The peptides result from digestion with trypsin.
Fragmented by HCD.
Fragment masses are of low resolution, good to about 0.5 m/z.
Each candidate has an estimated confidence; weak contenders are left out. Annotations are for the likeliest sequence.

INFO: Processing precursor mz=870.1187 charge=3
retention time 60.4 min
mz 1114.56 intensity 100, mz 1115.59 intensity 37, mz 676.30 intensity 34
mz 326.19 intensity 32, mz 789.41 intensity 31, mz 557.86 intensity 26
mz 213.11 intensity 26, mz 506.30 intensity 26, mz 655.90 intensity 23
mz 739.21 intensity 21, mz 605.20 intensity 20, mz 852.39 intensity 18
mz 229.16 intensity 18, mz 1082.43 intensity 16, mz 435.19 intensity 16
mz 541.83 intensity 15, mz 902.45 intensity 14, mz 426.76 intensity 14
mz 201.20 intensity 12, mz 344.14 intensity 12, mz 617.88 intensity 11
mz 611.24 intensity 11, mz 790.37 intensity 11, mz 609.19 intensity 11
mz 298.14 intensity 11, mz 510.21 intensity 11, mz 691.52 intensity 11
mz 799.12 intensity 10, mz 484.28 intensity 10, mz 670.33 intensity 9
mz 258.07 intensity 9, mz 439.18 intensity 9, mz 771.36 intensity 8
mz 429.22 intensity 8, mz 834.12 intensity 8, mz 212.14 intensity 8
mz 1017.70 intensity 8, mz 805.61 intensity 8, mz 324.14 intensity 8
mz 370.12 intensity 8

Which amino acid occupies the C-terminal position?
K (lysine).

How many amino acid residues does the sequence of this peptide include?
26 amino acid residues.

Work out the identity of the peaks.
435.19 = y5 | 506.30 = y6 | 605.20 = y7 | 676.30 = y8 | 789.41 = y9 | 902.45 = y10 | 1114.56 = y12 | 557.86 = y12++ | 324.14 = b3 | 212.14 = b4++ | 611.24 = b6 | 739.21 = b7 | 370.12 = b7++ | 852.39 = b8 | 426.76 = b8++ | 484.28 = b9++ | 1082.43 = b10 | 541.83 = b10++ | 655.90 = b12++ | 691.52 = b13++ | 771.36 = y9-H2O | 790.37 = y9 iso1 | 1115.59 = y12 iso1

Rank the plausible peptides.
VHSVGMQLDDIDAIPDIIAVAGGSSK (high, 99%)

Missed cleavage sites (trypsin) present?
None present.

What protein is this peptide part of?
Central glycolytic genes regulator (cggR, O32253), residues 285 to 310.

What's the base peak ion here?
The peak at m/z 1114.56 belongs to y12, i.e. the last 12 residues (PDIIAVAGGSSK), charge 1+.